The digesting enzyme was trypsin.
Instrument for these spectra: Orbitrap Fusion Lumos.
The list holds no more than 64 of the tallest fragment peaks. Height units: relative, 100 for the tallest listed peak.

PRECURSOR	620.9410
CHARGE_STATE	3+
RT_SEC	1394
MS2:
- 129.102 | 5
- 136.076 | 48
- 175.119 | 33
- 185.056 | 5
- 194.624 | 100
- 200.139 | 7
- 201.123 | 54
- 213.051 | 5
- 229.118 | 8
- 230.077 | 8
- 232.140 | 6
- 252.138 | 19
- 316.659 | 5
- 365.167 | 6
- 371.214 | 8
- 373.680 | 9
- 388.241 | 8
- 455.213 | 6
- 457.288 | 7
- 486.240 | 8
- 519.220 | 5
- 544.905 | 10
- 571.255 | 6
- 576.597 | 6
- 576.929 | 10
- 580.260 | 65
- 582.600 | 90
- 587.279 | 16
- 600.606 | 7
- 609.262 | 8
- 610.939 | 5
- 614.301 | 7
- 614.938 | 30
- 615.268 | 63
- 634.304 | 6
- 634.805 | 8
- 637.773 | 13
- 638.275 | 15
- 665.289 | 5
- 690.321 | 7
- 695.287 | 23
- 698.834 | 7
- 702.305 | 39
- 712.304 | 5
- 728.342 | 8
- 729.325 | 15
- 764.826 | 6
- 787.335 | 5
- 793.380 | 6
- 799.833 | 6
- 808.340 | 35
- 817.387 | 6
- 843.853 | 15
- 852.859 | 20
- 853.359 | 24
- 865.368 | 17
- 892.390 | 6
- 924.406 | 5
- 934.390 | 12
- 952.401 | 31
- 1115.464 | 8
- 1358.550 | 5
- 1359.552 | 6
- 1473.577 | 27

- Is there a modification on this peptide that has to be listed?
  No modifications to list.

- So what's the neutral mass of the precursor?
  Subtract 1.00728 from the m/z and multiply the result by 3: 1859.801 Da.

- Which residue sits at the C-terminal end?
  Residue: arginine (R).

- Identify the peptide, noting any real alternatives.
  DLSRDDYSYNEDGRR, 99%

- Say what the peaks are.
  y1 at 175.12, y3 at 388.24, y3^2 at 194.62, y4^2 at 252.14, y5^2 at 316.66, y6^2 at 373.68, y7^2 at 455.21, y9^2 at 580.26, y10^2 at 637.77, y11^2 at 695.29, y13^3 at 544.91, y14^3 at 582.60, b2 at 229.12, b5 at 587.28, b6 at 702.31, b7 at 865.37, b8 at 952.40, b9 at 1115.46, b11 at 1358.55, b12 at 1473.58, b14^2 at 843.85, y3-17 at 371.21, y4-17 at 486.24, y5-18 at 614.30, y6-18 at 728.34, y6-17 at 729.33, y6-17^2 at 365.17, y7-17 at 892.39, y9-18^2 at 571.26, y12-17^2 at 764.83, y13-17^2 at 808.34, b8-18 at 934.39, a2 at 201.12, a8 at 924.41, prec-18^3 at 614.94, imm Y at 136.08, prec-18^3 iso1 at 615.27, y10^2 iso1 at 638.28, b11 iso1 at 1359.55